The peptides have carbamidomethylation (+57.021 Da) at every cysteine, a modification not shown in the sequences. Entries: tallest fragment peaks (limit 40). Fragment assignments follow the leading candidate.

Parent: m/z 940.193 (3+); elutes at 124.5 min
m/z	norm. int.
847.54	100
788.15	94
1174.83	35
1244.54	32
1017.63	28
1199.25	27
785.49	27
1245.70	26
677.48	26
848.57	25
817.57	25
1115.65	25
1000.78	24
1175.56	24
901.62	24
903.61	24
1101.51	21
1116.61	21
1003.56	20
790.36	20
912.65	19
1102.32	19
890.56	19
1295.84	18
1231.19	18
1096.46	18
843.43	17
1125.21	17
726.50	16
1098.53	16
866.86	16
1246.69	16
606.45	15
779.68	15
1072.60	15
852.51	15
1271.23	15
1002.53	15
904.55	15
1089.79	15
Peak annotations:
* 606.45 = y6
* 677.48 = y7
* 790.36 = y8
* 847.54 = y9
* 1017.63 = y11
* 788.15 = y17++
* 852.51 = y18++
* 1002.53 = b10
* 1115.65 = b11
* 1244.54 = b12
* 901.62 = b18++
* 1199.25 = b25++
* 848.57 = y9 isotope
* 1116.61 = b11 isotope
* 1245.70 = b12 isotope
Interpretation: DGTLK(+4)PGDTIIEPTSGNTGIGLALAAAVR(+6) (good, 90%)
Modified residues: a SILAC label on K5 and a heavy SILAC label on R29
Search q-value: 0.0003
Taxon: Homo sapiens
Measured neutral mass: 2817.557 Da

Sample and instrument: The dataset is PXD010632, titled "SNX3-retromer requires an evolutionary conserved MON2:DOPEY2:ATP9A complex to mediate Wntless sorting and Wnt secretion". Organism of origin: Homo sapiens. The sample: strain: RPE-1; material: cell lysate; extract: GFP nanotrap immunoprecipitation; silac channels: GFP (light), GFP-SNX3 (medium), GFP-SNX12 (heavy). The sample was digested using trypsin. Acquisition details: instrument LTQ Orbitrap Velos, fragmentation CID. Fragment masses are of low resolution, good to about 0.5 m/z.